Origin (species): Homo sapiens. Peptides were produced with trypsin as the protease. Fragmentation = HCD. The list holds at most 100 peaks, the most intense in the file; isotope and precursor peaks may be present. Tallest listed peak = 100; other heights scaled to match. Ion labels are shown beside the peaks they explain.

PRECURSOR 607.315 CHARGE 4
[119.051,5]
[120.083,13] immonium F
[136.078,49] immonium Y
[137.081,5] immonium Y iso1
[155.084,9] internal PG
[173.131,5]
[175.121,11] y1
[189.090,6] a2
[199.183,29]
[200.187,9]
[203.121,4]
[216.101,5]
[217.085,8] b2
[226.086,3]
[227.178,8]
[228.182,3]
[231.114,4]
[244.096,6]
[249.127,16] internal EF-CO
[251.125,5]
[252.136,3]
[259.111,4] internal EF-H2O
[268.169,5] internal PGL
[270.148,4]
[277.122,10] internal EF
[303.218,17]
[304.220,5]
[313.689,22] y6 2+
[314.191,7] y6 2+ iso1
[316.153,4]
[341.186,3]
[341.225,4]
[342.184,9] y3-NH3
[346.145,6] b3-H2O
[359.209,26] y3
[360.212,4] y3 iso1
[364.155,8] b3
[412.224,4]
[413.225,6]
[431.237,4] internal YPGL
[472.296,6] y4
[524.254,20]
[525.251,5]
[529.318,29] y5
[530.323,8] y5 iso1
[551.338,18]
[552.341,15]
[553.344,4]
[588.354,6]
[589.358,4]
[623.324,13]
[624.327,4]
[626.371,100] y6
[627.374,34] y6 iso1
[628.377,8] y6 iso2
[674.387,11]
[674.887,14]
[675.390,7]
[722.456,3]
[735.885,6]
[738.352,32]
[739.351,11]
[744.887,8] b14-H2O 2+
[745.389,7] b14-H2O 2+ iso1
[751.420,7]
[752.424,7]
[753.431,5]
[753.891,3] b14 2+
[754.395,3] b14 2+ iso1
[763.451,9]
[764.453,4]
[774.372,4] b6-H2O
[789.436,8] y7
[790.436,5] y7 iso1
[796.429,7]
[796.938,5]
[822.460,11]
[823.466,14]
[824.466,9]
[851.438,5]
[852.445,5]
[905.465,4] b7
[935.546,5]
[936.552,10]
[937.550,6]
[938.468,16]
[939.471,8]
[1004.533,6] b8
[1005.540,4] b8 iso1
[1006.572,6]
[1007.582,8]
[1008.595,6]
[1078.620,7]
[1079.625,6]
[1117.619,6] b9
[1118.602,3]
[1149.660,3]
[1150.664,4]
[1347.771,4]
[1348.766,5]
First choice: SEFYKHIVLSGGSTMYPGLPSR (0.99)
Modified residues: none | Molecular formula: C110H168N28O32S | Bond coverage: 12 of 21 | Protein: Actin-related protein 2 (ACTR2, P61160) | Species: Homo sapiens | Observed mass: 2425.231 Da | Stretches of unproven order: S1-E2, Y4-I7, S10-T14, P20-S21